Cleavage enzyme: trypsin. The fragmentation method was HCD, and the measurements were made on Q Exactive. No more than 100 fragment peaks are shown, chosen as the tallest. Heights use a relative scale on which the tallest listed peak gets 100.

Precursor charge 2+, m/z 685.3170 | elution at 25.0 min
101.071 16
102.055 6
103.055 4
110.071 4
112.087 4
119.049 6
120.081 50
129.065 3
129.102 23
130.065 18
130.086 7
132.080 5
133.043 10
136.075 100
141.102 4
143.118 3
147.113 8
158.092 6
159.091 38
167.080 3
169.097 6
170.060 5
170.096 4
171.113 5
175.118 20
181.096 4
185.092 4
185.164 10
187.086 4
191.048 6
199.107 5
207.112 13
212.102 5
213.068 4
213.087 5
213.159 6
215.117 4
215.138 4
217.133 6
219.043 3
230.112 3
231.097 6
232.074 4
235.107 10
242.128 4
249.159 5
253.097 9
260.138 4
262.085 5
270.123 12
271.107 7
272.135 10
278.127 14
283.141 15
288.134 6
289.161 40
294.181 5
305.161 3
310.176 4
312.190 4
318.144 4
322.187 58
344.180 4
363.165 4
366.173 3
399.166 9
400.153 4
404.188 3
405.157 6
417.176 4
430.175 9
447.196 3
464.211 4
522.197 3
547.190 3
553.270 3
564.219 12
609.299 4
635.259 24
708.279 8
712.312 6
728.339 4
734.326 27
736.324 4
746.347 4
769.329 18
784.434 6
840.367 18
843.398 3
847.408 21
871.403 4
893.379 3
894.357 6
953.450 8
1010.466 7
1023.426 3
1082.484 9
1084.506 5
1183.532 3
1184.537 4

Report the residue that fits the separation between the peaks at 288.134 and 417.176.
That is a gap of 129.042, so it matches glutamate (E) (residue mass 129.043).

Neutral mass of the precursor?
The value is 1368.619 Da, the product of (m/z − 1.00728) and 2.

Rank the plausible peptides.
WTELAGCTADFR, 99%

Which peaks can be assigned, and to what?
- 175.118: y1 +R
- 322.187: y2 +F
- 609.299: y5 +TAD
- 712.312: y6 +C
- 769.329: y7 +G
- 840.367: y8 +A
- 953.450: y9 +L
- 1082.484: y10 +E
- 1183.532: y11 +T
- 288.134: b2 +WT
- 417.176: b3 +E
- 158.092: y1-NH3
- 305.161: y2-NH3
- 270.123: b2-H2O
- 399.166: b3-H2O
- 260.138: a2
- 232.074: AGC internal
- 262.085: GCT internal
- 344.180: TEL internal
- 102.055: Imm-E
- 112.087: Imm-R-NH3
- 120.081: Imm-F
- 159.091: Imm-W
- 1184.537: y11 M+1

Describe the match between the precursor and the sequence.
The theoretical value, m/z 685.3139, yields a relative error of +4.5 ppm.

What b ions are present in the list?
b2 and b3.